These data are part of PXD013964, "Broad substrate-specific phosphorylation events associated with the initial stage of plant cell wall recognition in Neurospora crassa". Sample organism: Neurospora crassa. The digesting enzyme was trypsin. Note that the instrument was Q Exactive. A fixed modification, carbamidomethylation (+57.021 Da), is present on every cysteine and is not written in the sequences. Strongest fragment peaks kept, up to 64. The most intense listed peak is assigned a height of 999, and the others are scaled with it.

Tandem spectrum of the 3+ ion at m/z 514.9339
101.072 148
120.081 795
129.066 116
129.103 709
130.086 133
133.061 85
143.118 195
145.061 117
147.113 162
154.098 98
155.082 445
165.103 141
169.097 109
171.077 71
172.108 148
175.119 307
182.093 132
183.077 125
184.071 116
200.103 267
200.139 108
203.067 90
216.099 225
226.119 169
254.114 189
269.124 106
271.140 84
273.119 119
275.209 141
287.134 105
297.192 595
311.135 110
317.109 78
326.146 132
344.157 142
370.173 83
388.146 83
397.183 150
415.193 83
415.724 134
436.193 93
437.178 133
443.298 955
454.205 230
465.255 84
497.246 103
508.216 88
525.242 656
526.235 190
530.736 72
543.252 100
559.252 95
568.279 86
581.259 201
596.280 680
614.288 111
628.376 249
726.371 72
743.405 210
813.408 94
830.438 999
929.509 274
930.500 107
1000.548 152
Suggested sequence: QAAGSGAAVSDNAPAKK (0.99)
PTMs: none
Calculated monoisotopic mass: 1541.7798 Da
Explained intensity: 70%
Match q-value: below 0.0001
Protein: DUF1687-domain-containing protein (NCU02595, Q7SG25)
Taxon: Neurospora crassa
Measured neutral mass: 1541.780 Da
Annotation: y1 +K 147.113, y2 +K 275.209, y4 +PA 443.298, y6 +NA 628.376, y7 +D 743.405, y8 +S 830.438, y8 2+ 415.724, y9 +V 929.509, y9 2+ 465.255, y10 +A 1000.548, b2 +QA 200.103, b3 +A 271.140, b5 +GS 415.193, b7 +GA 543.252, b8 +A 614.288, y1-H2O 129.103, y1-NH3 130.086, y7-NH3 726.371, y8-NH3 813.408, b2-H2O 182.093, b2-NH3 183.077, b3-NH3 254.114, b4-NH3 311.135, b5-H2O 397.183, b6-H2O 454.205, b7-H2O 525.242, b8-H2O 596.280, a1 101.072, a2 172.108, int. AG 129.066, int. GS 145.061, int. AP 169.097, int. AK 200.139, int. SD 203.067, int. AGS 216.099, int. AGSG 273.119, int. AAGS 287.134, int. PAK 297.192, int. SDN 317.109, int. SDNA 388.146